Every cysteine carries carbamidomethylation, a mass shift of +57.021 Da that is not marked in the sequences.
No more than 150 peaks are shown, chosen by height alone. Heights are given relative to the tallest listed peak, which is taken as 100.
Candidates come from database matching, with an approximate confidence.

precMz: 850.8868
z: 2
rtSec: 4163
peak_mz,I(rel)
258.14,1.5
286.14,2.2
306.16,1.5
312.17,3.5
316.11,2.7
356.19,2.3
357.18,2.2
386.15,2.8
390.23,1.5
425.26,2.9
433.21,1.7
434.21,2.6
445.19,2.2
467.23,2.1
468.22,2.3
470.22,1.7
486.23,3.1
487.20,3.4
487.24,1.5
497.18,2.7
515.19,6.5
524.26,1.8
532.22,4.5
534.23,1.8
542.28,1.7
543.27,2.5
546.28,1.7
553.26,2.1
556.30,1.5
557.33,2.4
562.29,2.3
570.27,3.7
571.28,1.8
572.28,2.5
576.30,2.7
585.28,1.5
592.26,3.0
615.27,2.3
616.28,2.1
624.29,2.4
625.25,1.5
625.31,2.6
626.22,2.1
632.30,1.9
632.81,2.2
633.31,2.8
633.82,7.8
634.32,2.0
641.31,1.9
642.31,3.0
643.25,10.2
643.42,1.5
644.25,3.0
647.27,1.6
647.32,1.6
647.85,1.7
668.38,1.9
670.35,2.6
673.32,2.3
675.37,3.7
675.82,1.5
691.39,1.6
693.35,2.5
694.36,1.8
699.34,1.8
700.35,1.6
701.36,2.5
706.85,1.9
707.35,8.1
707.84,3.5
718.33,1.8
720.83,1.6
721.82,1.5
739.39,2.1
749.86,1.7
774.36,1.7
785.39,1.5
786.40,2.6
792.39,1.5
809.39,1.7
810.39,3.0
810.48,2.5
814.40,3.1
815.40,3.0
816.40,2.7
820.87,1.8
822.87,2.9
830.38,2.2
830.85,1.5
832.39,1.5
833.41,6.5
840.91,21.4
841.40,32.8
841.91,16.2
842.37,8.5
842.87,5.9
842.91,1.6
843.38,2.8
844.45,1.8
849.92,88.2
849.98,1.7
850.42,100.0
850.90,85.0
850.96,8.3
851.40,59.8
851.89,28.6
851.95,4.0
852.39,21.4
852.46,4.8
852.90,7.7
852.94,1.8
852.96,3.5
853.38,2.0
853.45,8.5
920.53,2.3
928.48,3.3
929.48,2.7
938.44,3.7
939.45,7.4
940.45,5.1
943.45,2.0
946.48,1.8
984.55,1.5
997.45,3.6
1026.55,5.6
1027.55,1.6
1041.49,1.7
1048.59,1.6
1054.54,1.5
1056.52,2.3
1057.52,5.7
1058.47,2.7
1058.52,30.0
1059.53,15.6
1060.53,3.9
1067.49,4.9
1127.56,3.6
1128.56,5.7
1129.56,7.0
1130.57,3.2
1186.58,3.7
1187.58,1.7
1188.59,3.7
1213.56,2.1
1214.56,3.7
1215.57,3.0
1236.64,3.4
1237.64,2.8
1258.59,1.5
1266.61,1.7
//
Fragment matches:
- 312.17: y(2) +HR
- 425.26: y(3) +L
- 556.30: y(4) +M
- 670.35: y(5) +N
- 833.41: y(6) +Y
- 1058.52: y(8) +PQ
- 1186.58: y(9) +Q
- 386.15: b(4)
- 515.19: b(5) +E
- 643.25: b(6) +Q
- 1041.49: y(8)-NH3
- 585.28: y(9)-NH3 2+
- 497.18: b(5)-H2O
- 625.25: b(6)-H2O
- 626.22: b(6)-NH3
- 487.20: a(5)
- 842.37: prec-NH3 2+
- 644.25: b(6) iso1
- 842.87: prec-NH3 2+ iso1
- 843.38: prec-NH3 2+ iso2
- 1059.53: y(8) iso1
- 1060.53: y(8) iso2
- 1187.58: y(9) iso1
Proposed sequence: GPCAEQPQYNMLHR, probability 0.99
Elemental formula: C71H109N23O22S2; Error: +1.9 ppm; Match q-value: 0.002; Neutral mass: 1699.759 Da; Order not shown by the fragments: G1-A4, P7-Q8, H13-R14

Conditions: Taxonomy: Adineta vaga. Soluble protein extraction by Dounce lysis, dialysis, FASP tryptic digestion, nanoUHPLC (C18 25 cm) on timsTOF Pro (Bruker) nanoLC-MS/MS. Sample details: material: whole animal soluble protein extract. Digested with trypsin. Instrument of acquisition: timsTOF Pro.